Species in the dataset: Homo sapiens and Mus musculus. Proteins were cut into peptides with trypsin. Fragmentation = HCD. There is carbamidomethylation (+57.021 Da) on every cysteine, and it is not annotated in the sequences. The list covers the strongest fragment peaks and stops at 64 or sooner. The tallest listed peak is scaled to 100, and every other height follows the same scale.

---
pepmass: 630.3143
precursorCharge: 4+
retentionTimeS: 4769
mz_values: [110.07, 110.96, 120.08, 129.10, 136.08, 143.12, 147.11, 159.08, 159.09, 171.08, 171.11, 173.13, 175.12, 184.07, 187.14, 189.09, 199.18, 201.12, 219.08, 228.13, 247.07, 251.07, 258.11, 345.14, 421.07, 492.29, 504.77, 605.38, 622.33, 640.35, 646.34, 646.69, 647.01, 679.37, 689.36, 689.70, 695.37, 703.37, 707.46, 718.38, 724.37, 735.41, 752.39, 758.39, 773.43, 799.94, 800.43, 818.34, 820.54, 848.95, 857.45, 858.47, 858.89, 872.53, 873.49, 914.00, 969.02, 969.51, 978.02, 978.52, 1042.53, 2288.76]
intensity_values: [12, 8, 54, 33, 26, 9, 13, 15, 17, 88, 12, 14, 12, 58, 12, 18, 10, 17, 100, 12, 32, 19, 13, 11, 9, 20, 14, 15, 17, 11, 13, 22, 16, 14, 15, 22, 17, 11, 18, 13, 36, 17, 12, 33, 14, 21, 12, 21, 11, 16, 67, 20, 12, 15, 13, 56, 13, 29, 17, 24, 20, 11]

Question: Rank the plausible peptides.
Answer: DMTSEQLDEILRDHTEIVFAR
Conf.: good
Competing matches: none

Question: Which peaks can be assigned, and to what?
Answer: 175.12 y1 | 492.29 y4 | 605.38 y5 | 622.33 y10^2 | 735.41 y12^2 | 799.94 y13^2 | 857.45 y14^2 | 914.00 y15^2 | 978.02 y16^2 | 1042.53 y17^2 | 695.37 y17^3 | 724.37 y18^3 | 247.07 b2 | 848.95 y14-17^2 | 969.02 y16-18^2 | 969.51 y16-17^2 | 219.08 a2 | 171.08 TS-18 internal | 189.09 TS internal | 258.11 EQ internal | 345.14 SEQ internal | 110.07 Imm-H | 120.08 Imm-F | 978.52 y16^2 iso1

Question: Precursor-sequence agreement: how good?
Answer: Calculated m/z 630.3115 implies an error of +4.4 ppm.

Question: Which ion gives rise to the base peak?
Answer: What appears at m/z 219.08 is a2, namely the first 2 residues (DM), charge 1+, minus CO.

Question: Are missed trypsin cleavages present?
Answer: 1, namely after R12.

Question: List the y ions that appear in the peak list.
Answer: y1, y4, y5, y10, y12, y13, y14, y15, y16, y17 and y18.